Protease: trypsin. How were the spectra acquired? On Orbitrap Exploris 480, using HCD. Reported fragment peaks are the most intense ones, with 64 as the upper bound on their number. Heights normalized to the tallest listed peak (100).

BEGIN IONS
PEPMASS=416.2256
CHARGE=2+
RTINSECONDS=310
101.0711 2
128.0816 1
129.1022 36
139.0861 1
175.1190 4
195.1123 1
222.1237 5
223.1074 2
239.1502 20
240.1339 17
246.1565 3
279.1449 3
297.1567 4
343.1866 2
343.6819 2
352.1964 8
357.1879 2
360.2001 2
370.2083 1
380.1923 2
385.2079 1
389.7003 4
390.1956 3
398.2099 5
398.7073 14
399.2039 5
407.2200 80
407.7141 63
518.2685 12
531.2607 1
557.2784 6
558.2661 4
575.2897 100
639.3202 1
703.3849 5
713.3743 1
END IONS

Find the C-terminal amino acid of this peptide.
Arginine (R).

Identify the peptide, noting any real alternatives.
QKGTGNAR
Chance of being right: 99%
Alternatives: none found

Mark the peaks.
y1+ at 175.12, y2+ at 246.16, y3+ at 360.20, y5+ at 518.27, y6+ at 575.29, y7+ at 703.38, y7++ at 352.20, y6-H2O+ at 557.28, y6-NH3+ at 558.27, y6-H2O++ at 279.14, y7-NH3++ at 343.68, b2-H2O+ at 239.15, b2-NH3+ at 240.13, b3-NH3+ at 297.16, b7-H2O+ at 639.32, a1+ at 101.07, p-H2O++ at 407.22, p-NH3++ at 407.71

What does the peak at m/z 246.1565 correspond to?
m/z 246.1565 is y2+: the last 2 residues (AR), charge 1+.

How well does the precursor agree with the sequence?
A theoretical m/z of 416.2252 puts the error at +0.9 ppm.

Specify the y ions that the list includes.
y1, y2, y3, y5, y6 and y7.